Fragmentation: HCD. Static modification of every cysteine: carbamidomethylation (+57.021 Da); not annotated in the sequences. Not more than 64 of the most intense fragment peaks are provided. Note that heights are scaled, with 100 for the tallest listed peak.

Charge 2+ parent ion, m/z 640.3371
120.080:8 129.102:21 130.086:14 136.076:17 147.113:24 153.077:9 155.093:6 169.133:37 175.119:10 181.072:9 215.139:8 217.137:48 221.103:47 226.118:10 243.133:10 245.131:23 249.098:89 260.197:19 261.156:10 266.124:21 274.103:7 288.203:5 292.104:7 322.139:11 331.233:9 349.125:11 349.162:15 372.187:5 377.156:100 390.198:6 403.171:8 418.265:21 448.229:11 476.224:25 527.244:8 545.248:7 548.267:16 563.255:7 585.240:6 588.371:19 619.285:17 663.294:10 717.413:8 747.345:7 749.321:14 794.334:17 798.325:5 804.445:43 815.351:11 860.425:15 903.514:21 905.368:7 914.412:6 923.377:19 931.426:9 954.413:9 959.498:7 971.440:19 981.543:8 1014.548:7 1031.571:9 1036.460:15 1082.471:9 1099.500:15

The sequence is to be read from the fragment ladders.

With a charge of 2+, the precursor at m/z 640.3371 amounts to 1278.660 Da as a neutral molecule.

y ions, from the C-terminus, starting at water plus a proton (19.018):
y1 147.113: +128.095 = K
y2 260.197: +113.084 = L/I
y3 331.233: +71.036 = A
y4 418.265: +87.032 = S
y6 588.371: +170.106 = a mass that would fit A + V, or G + L/I
y7 717.413: +129.042 = E
y8 804.445: +87.032 = S
y9 903.514: +99.069 = V
y10 1031.571: +128.057 = Q
MH+ - last y ion: 248.10 = a mass that would fit M(+15.99) + T

The b-ion series, read from the N-terminus, with a start of 1.007 (one proton):
b2 249.098: +248.091 = a mass that would fit M(+15.99) + T
b3 377.156: +128.058 = Q
b4 476.224: +99.068 = V
b5 563.255: +87.031 = S
b(n) 749.321: +186.066 = a mass that would fit W, or A + D, or E + G

b 749.321 plus y 588.371 differs from the neutral mass plus two protons by 57.02 = G
b 749.321 plus y 418.265 differs from the neutral mass plus two protons by 113.09 = L/I

Reading, N- to C-terminus: [gap 248.091]QVSEGLSALK (unresolved stretches are given as masses). L stands for leucine or isoleucine, which have the same mass.

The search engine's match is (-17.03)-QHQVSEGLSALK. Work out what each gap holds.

Gap 248.091 -> (-17.03)-QH (248.091)
Its calculated mass is 1278.657 Da, and the precursor gives 1278.660.

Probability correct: 0.99
Matched peaks:
| m/z | ion |
|---|---|
| 377.156 | b3 |
| 249.098 | b2 |
| 221.103 | a2 |
| 804.445 | y8 |
| 476.224 | b4 |
| 147.113 | y1 |
| 418.265 | y4 |
| 903.514 | y9 |
| 129.102 | y1-H2O |
| 266.124 | int(HQ) |
| 260.197 | y2 |
| 588.371 | y6 |
| 349.162 | a3 |
| 130.086 | y1-NH3 |
| 749.321 | b7 |
| 448.229 | a4 |
| 1031.571 | y10 |
| 331.233 | y3 |
| 931.426 | b9-H2O |
| 717.413 | y7 |
| 274.103 | int(SEG) |
| 545.248 | b5-H2O |
| 1014.548 | y10-NH3 |
| 563.255 | b5 |